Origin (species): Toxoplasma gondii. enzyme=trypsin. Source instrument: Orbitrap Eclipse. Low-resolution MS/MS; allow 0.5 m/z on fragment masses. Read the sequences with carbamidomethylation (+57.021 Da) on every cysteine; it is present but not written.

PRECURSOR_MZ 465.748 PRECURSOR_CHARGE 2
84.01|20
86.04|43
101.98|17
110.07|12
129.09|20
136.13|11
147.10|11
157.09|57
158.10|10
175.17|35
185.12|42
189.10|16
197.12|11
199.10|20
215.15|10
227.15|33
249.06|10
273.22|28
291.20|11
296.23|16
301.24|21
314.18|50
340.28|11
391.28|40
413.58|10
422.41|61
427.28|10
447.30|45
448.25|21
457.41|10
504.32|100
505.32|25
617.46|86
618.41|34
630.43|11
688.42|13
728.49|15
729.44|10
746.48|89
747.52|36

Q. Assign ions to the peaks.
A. {"175.17": "y1 +R", "391.28": "y3 +SE", "504.32": "y4 +I", "617.46": "y5 +I", "746.48": "y6 +E", "422.41": "y7++ +P", "185.12": "b2 +SP", "314.18": "b3 +E", "427.28": "b4 +I", "728.49": "y6-H2O", "296.23": "b3-H2O", "157.09": "a2 or y1-H2O", "86.04": "Imm-L/I", "505.32": "y4 isotope", "618.41": "y5 isotope", "747.52": "y6 isotope"}

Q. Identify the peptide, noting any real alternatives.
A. SPEIISER - secure

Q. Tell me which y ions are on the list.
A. y1, y3, y4, y5, y6 and y7.

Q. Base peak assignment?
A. That's y4 at m/z 504.32, in other words the last 4 residues (ISER), charge 1+.

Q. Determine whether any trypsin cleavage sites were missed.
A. No.

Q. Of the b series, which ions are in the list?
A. b2, b3 and b4.